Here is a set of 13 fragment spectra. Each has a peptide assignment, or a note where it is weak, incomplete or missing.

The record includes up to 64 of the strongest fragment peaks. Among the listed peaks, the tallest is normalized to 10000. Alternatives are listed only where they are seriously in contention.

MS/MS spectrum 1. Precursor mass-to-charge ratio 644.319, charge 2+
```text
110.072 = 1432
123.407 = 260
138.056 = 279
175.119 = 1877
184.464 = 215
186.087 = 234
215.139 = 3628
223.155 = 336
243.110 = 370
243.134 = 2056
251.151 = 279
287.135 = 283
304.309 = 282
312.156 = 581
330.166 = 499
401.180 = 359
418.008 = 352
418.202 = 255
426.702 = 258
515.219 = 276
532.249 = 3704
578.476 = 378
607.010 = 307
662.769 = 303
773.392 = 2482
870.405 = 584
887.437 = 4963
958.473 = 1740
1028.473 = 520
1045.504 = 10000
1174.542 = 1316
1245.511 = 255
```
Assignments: y(1) (175.119) | y(3) (418.202) | y(4) (532.249) | y(6) (773.392) | y(7) (887.437) | y(8) (958.473) | y(9) (1045.504) | y(10) (1174.542) | b(2) (243.134) | b(3) (330.166) | y(2)-NH3 (287.135) | y(3)-NH3 (401.180) | y(4)-NH3 (515.219) | y(7)-NH3 (870.405) | y(9)-NH3 (1028.473) | b(3)-H2O (312.156) | a(2) (215.139) | int(AN) (186.087) | int(NQ) (243.110)
Likeliest peptide: LESANQINNER - 99%
Chemical formula: C51H86N18O21
Theoretical neutral mass: 1286.6215 Da
Taxon: Exaiptasia diaphana
Precursor neutral mass: 1286.623 Da
Order not fixed by the main ion series: Q6-I7, N9-E10

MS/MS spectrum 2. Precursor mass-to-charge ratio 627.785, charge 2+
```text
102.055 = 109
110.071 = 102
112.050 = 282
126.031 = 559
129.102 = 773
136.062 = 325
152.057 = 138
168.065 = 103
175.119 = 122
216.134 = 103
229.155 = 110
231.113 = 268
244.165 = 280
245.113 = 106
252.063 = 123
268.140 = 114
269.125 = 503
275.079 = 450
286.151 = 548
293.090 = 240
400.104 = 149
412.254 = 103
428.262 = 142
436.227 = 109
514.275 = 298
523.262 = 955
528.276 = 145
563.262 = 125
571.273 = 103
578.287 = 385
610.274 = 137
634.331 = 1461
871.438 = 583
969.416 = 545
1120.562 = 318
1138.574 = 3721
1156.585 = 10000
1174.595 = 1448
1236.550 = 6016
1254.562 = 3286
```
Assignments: y(1) (175.119) | y(3) (436.227) | y(5) (634.331) | y(8) (969.416) | y(9)^2 (563.262) | b(2) (286.151) | y(8)-H3PO4 (871.438) | y(9)-H3PO4^2 (514.275) | b(2)-H2O (268.140) | b(2)-NH3 (269.125) | b(5)-H3PO4 (523.262) | a(1) (102.055) | precursor (1254.562)
Likeliest peptide: ERPAS(ph)PTNFR - 95%
Chemical formula: C50H80N17O19P
Theoretical neutral mass: 1253.5554 Da
Taxon: Exaiptasia diaphana
Precursor neutral mass: 1253.555 Da
Order not fixed by the main ion series: P3-S5, P6-T7, N8-F9

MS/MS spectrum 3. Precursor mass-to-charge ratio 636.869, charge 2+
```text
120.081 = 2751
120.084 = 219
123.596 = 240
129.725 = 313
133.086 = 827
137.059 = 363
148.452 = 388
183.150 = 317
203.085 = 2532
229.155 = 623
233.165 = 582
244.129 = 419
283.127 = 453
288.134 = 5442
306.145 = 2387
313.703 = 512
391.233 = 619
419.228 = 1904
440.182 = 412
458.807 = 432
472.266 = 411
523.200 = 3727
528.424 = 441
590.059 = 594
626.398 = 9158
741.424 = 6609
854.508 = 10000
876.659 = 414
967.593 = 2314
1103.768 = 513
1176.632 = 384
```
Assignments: none
Likeliest peptide: none found
Precursor neutral mass: 1271.723 Da

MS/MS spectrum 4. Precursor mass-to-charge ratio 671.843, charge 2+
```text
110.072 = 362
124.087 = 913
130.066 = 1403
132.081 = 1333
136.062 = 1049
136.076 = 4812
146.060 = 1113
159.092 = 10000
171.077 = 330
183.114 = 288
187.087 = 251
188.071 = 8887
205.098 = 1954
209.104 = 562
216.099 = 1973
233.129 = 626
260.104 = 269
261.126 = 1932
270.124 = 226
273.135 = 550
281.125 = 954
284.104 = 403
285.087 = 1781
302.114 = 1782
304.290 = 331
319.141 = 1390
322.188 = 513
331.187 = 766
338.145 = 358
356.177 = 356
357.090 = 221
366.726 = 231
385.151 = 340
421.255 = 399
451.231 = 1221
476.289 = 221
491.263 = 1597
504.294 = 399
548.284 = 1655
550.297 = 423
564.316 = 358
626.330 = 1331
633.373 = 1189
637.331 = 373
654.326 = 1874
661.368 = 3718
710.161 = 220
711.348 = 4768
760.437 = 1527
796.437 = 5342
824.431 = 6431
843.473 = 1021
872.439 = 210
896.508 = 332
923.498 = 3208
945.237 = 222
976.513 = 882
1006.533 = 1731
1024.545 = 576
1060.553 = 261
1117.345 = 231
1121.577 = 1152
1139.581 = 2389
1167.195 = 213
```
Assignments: none
Likeliest peptide: unknown
Precursor neutral mass: 1341.671 Da

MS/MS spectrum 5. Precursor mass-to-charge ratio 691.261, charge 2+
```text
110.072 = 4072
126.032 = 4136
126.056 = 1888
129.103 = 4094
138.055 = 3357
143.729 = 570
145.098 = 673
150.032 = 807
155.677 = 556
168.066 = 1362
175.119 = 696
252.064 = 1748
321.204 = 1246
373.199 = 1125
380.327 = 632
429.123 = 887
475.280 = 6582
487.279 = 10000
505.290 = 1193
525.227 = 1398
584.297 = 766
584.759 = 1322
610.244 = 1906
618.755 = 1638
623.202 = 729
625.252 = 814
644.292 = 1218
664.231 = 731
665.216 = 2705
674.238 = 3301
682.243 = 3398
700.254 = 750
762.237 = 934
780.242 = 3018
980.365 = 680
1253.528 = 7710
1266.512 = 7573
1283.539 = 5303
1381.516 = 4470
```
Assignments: y(1) (175.119) | b(5) (682.243) | y(4)-H3PO4 (487.279) | b(5)-H2O (664.231) | b(5)-NH3 (665.216) | b(6)-NH3 (780.242) | precursor (1381.516)
Likeliest peptide: KES(ph)QEDS(ph)RSR - 30%; or KES(ph)QEDSRS(ph)R - 20%; or something unlisted - 50%
Precursor neutral mass: 1380.507 Da

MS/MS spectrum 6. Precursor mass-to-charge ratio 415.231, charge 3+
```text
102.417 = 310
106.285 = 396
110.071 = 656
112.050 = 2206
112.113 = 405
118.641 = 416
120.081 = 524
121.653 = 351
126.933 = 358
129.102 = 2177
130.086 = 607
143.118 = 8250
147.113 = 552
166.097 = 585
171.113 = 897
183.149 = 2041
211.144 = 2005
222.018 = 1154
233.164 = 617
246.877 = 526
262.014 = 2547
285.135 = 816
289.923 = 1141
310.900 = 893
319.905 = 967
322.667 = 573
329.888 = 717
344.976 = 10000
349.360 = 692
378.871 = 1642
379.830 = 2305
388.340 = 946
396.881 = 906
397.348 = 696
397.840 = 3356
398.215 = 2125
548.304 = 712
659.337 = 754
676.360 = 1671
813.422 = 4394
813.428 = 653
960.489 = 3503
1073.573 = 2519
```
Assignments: y(1) (147.113) | y(5) (548.304) | y(6) (676.360) | y(7) (813.422) | y(8) (960.489) | y(9) (1073.573) | b(2) (171.113) | y(1)-H2O (129.102) | y(1)-NH3 (130.086) | y(6)-NH3 (659.337) | a(2) (143.118) | imm(H) (110.071) | imm(F) (120.081)
Likeliest peptide: GILFHQGDKTK - 95%
Chemical formula: C56H90N16O16
Theoretical neutral mass: 1242.6721 Da
Taxon: Exaiptasia diaphana
Precursor neutral mass: 1242.671 Da
Order not fixed by the main ion series: G1-I2, G7-T10

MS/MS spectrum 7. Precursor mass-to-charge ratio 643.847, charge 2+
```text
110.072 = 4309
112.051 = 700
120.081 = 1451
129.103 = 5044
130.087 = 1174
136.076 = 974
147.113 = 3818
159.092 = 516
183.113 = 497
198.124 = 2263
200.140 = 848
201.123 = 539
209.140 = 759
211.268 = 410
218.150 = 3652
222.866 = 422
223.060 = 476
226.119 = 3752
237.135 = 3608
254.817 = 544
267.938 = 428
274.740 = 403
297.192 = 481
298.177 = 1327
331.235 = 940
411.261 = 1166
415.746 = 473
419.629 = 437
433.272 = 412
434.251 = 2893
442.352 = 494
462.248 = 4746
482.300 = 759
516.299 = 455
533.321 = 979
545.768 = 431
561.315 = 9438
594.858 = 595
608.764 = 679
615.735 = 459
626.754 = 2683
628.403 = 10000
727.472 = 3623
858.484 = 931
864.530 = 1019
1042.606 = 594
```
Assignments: y(1) (147.113) | y(2) (218.150) | y(3) (331.235) | y(6) (628.403) | y(7) (727.472) | y(8) (864.530) | y(9)^2 (482.300) | y(1)-H2O (129.103) | y(1)-NH3 (130.087) | y(2)-H2O (200.140) | y(2)-NH3 (201.123) | b(3)-H3PO4 (226.119) | b(5)-H3PO4 (462.248) | b(6)-H3PO4 (561.315) | b(9)-H3PO4 (858.484) | b(11)-H3PO4 (1042.606) | precursor-H3PO4^2 (594.858) | int(VH-CO) (209.140) | int(VH) (237.135) | int(PSL) (298.177) | int(PSLI) (411.261) | imm(H) (110.072)
Likeliest peptide: GS(ph)VVHVPSLIAK - 98%
Chemical formula: C55H96N15O18P
Theoretical neutral mass: 1285.6795 Da
Taxon: Exaiptasia diaphana
Precursor neutral mass: 1285.679 Da
Order not fixed by the main ion series: G1-V3, P7-L9

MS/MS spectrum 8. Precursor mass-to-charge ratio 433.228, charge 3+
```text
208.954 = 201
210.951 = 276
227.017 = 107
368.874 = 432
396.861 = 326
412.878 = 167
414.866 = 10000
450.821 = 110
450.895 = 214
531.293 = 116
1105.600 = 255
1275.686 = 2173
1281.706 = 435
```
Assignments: none
Likeliest peptide: unidentified
Precursor neutral mass: 1296.662 Da

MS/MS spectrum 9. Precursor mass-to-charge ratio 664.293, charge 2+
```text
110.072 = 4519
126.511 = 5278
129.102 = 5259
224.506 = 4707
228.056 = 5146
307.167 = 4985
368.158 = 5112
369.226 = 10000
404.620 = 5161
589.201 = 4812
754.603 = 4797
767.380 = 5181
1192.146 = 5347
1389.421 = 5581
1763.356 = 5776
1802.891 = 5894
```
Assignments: y(3) (369.226) | b(3) (368.158) | imm(H) (110.072)
Likeliest peptide: (pyro)-QQQLHS(ph)SSPPR - 30%; or (pyro)-QQQLHSSS(ph)PPR - 20%; or (pyro)-QQQLHSS(ph)SPPR - 10%; or something unlisted - 40%
Precursor neutral mass: 1326.571 Da

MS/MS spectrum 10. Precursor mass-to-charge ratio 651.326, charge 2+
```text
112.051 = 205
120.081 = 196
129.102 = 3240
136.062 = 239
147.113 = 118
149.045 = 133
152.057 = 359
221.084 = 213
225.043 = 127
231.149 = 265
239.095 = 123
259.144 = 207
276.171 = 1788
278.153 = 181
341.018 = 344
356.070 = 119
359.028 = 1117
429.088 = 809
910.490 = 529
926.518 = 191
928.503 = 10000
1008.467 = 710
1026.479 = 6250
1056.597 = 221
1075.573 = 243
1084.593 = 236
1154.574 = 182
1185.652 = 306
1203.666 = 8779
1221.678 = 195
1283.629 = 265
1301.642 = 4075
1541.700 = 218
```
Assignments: y(1) (147.113) | y(2) (278.153) | y(8) (1026.479) | y(9) (1154.574) | b(2) (276.171) | y(1)-H2O (129.102) | y(8)-H3PO4 (928.503) | y(8)-H2O (1008.467) | y(9)-H3PO4 (1056.597) | b(2)-NH3 (259.144) | b(8)-H3PO4 (926.518) | precursor (1301.642) | imm(F) (120.081)
Likeliest peptide: FKPQSRLS(ph)MK - 50%; or FKPQS(ph)RLSMK - 40%
Taxon: Exaiptasia diaphana
Precursor neutral mass: 1300.637 Da

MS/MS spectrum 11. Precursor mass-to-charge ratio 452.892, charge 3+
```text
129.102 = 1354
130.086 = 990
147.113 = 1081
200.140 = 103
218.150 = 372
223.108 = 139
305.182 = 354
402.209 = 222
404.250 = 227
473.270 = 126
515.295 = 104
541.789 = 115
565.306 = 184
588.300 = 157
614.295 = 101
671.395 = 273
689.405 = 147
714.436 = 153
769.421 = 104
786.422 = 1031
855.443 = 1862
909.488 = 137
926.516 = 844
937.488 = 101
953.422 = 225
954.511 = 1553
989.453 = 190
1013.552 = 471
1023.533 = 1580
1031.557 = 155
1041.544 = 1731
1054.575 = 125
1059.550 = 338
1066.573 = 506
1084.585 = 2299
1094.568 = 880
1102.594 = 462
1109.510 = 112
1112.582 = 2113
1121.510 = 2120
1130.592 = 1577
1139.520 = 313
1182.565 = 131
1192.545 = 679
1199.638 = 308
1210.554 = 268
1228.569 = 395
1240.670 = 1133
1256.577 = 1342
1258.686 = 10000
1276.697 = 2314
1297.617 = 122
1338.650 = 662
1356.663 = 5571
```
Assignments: y(1) (147.113) | y(2) (218.150) | y(3) (305.182) | y(4) (404.250) | b(4) (402.209) | b(5) (515.295) | b(6) (671.395) | b(7) (786.422) | b(8) (953.422) | b(10) (1139.520) | b(11) (1210.554) | y(1)-H2O (129.102) | y(1)-NH3 (130.086) | y(2)-H2O (200.140) | y(5)-H3PO4 (473.270) | y(6)-H3PO4 (588.300) | y(10)-H3PO4 (1031.557) | y(11)-H3PO4 (1102.594) | b(8)-H3PO4 (855.443) | b(9)-H3PO4 (954.511) | b(10)-H3PO4 (1041.544) | b(10)-H2O (1121.510) | b(11)-H3PO4 (1112.582) | b(11)-H2O (1192.545) | a(11) (1182.565) | precursor (1356.663)
Likeliest peptide: RASSLRDS(ph)VSAK - 99%
Chemical formula: C51H94N19O22P
Theoretical neutral mass: 1355.6558 Da
Taxon: Exaiptasia diaphana
Precursor neutral mass: 1355.654 Da
Order not fixed by the main ion series: R1-S4

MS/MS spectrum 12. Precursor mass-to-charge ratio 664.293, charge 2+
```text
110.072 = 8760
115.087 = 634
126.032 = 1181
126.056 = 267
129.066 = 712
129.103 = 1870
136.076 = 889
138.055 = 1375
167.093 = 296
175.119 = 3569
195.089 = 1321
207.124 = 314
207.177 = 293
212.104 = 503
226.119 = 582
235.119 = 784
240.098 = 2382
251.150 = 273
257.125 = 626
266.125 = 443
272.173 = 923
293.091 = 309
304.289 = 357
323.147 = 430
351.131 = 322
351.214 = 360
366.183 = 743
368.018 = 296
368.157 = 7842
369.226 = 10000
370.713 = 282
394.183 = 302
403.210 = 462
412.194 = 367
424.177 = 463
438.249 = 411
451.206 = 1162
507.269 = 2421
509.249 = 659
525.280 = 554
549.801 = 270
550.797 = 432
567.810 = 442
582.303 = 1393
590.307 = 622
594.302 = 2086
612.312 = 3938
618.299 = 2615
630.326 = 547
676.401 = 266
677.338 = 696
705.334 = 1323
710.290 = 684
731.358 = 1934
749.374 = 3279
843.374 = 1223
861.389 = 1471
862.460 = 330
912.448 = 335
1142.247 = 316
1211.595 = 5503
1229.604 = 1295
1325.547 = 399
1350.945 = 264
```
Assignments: y(1) (175.119) | y(2) (272.173) | y(3) (369.226) | y(6) (710.290) | y(7)^2 (424.177) | b(2) (240.098) | b(3) (368.157) | b(5) (618.299) | b(6) (705.334) | y(3)-H2O (351.214) | y(4)-H3PO4 (438.249) | y(5)-H3PO4 (525.280) | y(6)-H3PO4 (612.312) | y(7)-H3PO4 (749.374) | y(8)-H3PO4 (862.460) | b(3)-NH3 (351.131) | b(8)-H3PO4 (861.389) | a(2) (212.104) | a(5) (590.307) | a(6) (677.338) | int(LH) (251.150) | int(QQ) (257.125) | int(QQLH) (507.269) | imm(H) (110.072)
Likeliest peptide: (pyro)-QQQLHSSS(ph)PPR - 95%
Chemical formula: C52H83N18O21P
Theoretical neutral mass: 1326.5718 Da
Taxon: Exaiptasia diaphana
Precursor neutral mass: 1326.571 Da
Order not fixed by the main ion series: Q1-Q2, S7-S8

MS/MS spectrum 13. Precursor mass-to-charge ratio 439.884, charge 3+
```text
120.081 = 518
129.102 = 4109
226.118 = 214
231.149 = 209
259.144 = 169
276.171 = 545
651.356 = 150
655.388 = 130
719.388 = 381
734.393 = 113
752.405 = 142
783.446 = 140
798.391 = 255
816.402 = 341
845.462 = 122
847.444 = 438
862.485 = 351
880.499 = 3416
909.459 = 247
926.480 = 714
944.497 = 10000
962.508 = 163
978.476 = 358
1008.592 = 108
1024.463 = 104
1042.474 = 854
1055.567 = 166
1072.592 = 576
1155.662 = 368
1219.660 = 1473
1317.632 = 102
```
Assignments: y(8) (1042.474) | b(2) (276.171) | y(1)-H2O (129.102) | y(6)-H3PO4 (719.388) | y(7)-H3PO4 (847.444) | y(8)-H3PO4 (944.497) | y(8)-CH4SO (978.476) | y(8)-H2O (1024.463) | y(9)-H3PO4 (1072.592) | b(2)-NH3 (259.144) | precursor (1317.632) | int(PQ) (226.118) | imm(F) (120.081)
Likeliest peptide: FKPQS(ph)RLSM(ox)K - 50%; or FKPQSRLS(ph)M(ox)K - 40%
Taxon: Exaiptasia diaphana
Precursor neutral mass: 1316.630 Da

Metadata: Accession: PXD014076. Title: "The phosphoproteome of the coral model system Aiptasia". The sample comes from Exaiptasia diaphana. Phosphoproteomics of the sea anemone Aiptasia comparing aposymbiotic (symbiont-free) and symbiotic anemones. Proteolytic enzyme: trypsin. Fragment peaks have been charge-reduced to 1+ wherever their charge could be determined.